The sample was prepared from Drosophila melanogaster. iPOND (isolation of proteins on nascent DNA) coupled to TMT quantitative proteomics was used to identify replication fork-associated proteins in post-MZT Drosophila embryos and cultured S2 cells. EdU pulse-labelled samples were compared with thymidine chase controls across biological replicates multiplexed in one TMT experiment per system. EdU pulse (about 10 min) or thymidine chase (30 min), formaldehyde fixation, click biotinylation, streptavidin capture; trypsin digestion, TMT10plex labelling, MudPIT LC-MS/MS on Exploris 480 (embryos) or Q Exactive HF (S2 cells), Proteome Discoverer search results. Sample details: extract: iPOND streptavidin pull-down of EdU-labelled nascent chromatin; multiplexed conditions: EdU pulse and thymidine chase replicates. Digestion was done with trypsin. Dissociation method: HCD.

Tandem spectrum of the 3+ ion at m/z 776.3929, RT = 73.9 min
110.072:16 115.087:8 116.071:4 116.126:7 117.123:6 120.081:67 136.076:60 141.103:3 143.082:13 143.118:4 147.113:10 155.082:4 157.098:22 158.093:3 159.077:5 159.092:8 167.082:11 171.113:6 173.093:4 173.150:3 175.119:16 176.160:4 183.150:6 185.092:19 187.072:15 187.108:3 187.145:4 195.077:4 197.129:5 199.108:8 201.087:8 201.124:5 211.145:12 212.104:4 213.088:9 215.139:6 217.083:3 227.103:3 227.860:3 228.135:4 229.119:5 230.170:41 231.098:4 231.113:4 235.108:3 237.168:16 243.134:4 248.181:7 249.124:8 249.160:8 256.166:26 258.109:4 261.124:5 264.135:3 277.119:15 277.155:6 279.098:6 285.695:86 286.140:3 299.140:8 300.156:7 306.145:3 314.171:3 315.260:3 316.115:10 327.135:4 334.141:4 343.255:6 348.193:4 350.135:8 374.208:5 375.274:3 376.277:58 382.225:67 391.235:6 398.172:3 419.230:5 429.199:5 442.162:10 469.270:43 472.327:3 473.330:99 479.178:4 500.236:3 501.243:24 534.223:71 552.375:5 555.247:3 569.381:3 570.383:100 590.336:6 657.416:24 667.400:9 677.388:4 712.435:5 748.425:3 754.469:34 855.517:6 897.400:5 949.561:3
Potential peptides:
1) AALYYDAELGEFETPSPPK(tmt) (prob. 99%)
PTMs: a TMT 6/10/11-plex tag on K19
Elemental formula: C105[13C]4H160N21[15N]O34
Monoisotopic mass: 2326.1572 Da
Intensity explained: 67%
Cleavages seen: 10 of 18
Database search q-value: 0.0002
Measured neutral mass: 2326.157 Da
Assigned peaks: 115.09 = a2, 120.08 = immonium F, 136.08 = immonium Y, 143.08 = b2, 143.12 = internal LG-CO, 157.10 = internal PS-CO, 159.08 = internal DA-CO, 167.08 = internal PS-H2O, 171.11 = internal LG, 173.09 = internal AE-CO, 185.09 = internal PS, 187.07 = internal DA, 199.11 = internal TP, 201.09 = internal AE, 213.09 = internal ET-H2O, 215.14 = internal EL-CO, 230.17 = cleaved tag, 231.10 = internal ET, 237.17 = y2++, 243.13 = internal EL, 249.12 = internal EF-CO, 249.16 = internal LY-CO, 256.17 = b3, 277.12 = internal EF, 277.16 = internal LY, 279.10 = internal YD, 285.70 = y3++, 286.14 = internal TPS, 299.14 = internal YY-CO, 300.16 = internal ELG, 314.17 = internal AEL, 316.12 = internal DAE, 327.14 = internal YY, 334.14 = internal GEF, 348.19 = internal ALY, 350.14 = internal YDA, 376.28 = y1, 391.24 = a4, 419.23 = b4, 429.20 = internal DAEL, 442.16 = internal YYD, 473.33 = y2, 479.18 = internal YDAE, 552.38 = y3-H2O, 555.25 = internal LYYD, 570.38 = y3, 657.42 = y4, 754.47 = y5, 855.52 = y6, 897.40 = b8